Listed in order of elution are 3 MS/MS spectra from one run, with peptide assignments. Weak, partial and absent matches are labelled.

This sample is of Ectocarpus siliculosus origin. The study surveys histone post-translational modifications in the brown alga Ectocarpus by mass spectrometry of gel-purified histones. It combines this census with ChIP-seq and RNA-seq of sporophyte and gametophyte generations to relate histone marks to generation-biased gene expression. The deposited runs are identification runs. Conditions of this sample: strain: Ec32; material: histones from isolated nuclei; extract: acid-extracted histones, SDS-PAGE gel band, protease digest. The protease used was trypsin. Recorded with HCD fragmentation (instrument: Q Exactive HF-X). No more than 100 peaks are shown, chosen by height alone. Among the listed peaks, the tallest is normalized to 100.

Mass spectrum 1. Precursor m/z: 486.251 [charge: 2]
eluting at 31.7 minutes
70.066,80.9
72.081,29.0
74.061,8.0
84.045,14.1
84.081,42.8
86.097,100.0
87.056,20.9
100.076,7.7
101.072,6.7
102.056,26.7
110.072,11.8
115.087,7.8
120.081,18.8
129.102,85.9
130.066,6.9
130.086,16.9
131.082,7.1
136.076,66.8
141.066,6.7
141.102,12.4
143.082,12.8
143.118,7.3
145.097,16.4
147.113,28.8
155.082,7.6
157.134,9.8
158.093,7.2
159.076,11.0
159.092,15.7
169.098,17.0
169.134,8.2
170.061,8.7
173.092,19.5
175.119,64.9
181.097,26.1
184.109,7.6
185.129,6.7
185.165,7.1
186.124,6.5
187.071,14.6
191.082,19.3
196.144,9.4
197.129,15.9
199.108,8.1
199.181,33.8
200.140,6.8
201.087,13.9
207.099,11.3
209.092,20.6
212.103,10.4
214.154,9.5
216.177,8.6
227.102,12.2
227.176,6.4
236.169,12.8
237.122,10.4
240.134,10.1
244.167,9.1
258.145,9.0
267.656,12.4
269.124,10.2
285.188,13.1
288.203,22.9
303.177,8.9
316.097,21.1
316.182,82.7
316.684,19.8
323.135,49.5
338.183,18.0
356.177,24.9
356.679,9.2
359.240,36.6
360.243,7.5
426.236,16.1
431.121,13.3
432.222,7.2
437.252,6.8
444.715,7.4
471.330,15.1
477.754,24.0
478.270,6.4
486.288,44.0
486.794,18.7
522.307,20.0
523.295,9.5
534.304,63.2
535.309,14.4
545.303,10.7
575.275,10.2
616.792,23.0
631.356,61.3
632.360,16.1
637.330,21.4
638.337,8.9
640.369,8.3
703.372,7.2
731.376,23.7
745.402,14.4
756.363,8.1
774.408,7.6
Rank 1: EPNPPVYR [0.95]
Mods: none | Bond coverage: 6 of 7 | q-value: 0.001
Annotated peaks: y5²⁺ at 316.182, Imm-P at 70.066, Imm-Y at 136.076, y1 at 175.119, y4 at 534.304, y5 at 631.356, b3-H2O at 323.135, Imm-V at 72.081, a1 at 102.056, Imm-N at 87.056, b2-H2O at 209.092, y5²⁺ iso1 at 316.684, y2 at 338.183, y5 iso1 at 632.360, y4 iso1 at 535.309, y6 at 745.402, Imm-E-H2O at 84.045, y4²⁺ at 267.656, b2 at 227.102, a2 at 199.108, y1-NH3 at 158.093, y3 at 437.252

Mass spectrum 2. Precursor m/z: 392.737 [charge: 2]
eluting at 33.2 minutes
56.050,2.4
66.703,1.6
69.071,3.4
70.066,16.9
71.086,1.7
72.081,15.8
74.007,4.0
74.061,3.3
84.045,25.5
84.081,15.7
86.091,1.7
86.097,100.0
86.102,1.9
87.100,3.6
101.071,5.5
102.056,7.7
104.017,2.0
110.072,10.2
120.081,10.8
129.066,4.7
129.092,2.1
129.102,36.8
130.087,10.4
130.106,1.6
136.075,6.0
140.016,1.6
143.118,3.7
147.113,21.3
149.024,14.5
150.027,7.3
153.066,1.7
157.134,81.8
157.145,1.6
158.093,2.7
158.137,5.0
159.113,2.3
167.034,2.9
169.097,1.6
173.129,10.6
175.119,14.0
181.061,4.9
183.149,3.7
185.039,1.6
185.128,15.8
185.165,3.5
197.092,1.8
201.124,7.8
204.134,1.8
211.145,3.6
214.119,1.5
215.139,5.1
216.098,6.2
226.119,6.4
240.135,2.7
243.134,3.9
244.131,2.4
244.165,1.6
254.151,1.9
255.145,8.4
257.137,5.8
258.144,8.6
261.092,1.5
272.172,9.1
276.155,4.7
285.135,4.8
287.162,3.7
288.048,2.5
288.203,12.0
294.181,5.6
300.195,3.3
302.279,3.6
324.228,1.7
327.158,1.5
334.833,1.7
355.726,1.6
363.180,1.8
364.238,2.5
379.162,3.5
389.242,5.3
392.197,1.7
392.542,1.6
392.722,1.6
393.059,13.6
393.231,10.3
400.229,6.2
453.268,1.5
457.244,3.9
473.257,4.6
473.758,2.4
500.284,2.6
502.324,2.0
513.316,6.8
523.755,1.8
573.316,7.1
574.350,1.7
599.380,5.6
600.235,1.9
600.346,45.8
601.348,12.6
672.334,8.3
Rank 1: AISLQPR [0.75]
Annotated peaks: Imm-L/I at 86.097, a2 at 157.134, y5 at 600.346, Imm-Q-NH3 at 84.045, Imm-P at 70.066, b2 at 185.128, y1 at 175.119, y5 iso1 at 601.348, internal-IS-CO at 173.129, y2 at 272.172, y2-NH3 at 255.145, internal-IS at 201.124, y4 at 513.316, internal-QP at 226.119, y3 at 400.229, Imm-Q at 101.071, a2 iso1 at 158.137, Imm-L/I iso1 at 87.100, y1-NH3 at 158.093, b3-H2O at 254.151, a3 at 244.165

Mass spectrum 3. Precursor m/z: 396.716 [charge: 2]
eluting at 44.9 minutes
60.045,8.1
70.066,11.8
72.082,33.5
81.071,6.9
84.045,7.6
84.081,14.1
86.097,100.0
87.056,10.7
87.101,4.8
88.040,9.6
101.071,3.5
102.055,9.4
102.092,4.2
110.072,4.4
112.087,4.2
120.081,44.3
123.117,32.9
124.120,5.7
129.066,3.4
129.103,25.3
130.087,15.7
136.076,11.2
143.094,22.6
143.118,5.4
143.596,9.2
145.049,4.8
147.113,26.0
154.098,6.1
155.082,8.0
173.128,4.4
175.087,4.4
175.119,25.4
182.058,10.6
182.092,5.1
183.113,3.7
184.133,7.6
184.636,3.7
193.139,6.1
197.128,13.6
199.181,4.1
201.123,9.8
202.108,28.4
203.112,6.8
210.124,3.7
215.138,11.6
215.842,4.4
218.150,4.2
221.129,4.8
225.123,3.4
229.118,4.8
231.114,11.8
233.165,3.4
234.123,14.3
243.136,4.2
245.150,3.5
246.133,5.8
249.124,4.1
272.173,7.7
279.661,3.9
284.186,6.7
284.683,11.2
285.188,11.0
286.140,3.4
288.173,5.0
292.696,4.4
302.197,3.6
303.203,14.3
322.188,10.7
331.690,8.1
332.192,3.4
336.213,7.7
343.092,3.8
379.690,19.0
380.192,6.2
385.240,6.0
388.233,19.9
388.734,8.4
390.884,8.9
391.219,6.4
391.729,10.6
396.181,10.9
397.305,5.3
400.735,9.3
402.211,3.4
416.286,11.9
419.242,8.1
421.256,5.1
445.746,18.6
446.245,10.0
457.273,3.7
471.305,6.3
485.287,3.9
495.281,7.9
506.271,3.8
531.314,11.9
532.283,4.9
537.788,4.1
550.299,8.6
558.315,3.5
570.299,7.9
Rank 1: no confident match